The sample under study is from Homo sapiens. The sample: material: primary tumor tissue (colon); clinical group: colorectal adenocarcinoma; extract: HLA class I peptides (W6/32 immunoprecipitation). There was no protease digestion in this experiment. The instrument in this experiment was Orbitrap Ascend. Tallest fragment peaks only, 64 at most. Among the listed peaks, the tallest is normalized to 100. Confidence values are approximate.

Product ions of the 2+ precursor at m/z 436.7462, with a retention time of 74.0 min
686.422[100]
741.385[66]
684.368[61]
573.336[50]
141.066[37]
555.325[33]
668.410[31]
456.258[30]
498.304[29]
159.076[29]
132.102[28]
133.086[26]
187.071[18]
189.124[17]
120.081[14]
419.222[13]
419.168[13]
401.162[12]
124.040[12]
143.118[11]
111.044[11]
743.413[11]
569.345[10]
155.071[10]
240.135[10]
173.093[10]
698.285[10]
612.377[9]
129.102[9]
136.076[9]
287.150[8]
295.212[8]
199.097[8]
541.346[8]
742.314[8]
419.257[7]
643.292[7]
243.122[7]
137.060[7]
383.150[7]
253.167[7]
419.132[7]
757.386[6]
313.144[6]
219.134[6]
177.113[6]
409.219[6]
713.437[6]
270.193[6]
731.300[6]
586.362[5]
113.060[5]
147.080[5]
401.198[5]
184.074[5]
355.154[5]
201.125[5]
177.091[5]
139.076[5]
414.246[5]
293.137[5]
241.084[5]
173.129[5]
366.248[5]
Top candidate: GEIRIDGL
Probability correct: 0.99
Not ruled out: n/a
Calculated monoisotopic mass: 871.4763 Da
Share of listed intensity explained: 55%
Backbone bonds with an ion: 6 of 7
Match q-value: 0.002
Source protein: ATP-binding cassette sub-family C member 3 (ABCC3, O15438)
Taxon: Homo sapiens
Stretches of unproven order: G1-E2
Peaks accounted for: y1 (132.102); y2 (189.124); y5 (573.336); y6 (686.422); b2 (187.071); b4 (456.258); b5 (569.345); b6 (684.368); b7 (741.385); y5-H2O (555.325); y6-H2O (668.410); a2 (159.076); a5 (541.346); internal IR (270.193); internal IRID (498.304)